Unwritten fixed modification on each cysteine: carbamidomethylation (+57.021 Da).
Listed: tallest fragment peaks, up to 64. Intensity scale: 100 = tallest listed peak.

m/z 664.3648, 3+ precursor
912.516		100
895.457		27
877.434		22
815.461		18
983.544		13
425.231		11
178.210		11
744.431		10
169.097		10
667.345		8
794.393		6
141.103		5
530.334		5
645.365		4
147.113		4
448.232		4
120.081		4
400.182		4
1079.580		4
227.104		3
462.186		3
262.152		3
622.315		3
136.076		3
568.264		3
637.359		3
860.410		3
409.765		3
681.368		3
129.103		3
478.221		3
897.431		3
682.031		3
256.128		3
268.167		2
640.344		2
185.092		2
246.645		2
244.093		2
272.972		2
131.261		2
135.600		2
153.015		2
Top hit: SPAPIVDNTLAPAVDANVVK
Confidence: high
PTMs: none; Bond coverage: 11 of 19; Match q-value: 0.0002; From protein: Actin-related protein 5 (LOC113492746, A0A7E5VD32); Location: 637-656; Protein's organism: Trichoplusia ni; Neutral mass: 1990.073 Da
Labelled peaks: 912.516: y9, 895.457: b9, 877.434: b9-18, 815.461: y8, 983.544: y10, 744.431: y7, 169.097: int(PA), 794.393: b8, 141.103: int(PA-28), 530.334: y5, 645.365: y6, 147.113: y1, 400.182: int(VDAN), 1079.580: b11, 129.103: y1-18, 256.128: b3, 268.167: int(PAV), 185.092: b2

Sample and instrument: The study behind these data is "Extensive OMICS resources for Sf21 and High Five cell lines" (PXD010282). Organisms in this study: Spodoptera frugiperda and Trichoplusia ni. Sample details: strain: High Five; material: cells; extract: tryptic peptides, high pH reversed-phase prefractionated; method: MaxQuant Andromeda peak list, HCD FTMS. The proteins underwent trypsin digestion. These are deconvoluted peaks, so an ion of higher charge, the precursor included, can appear at its 1+ m/z.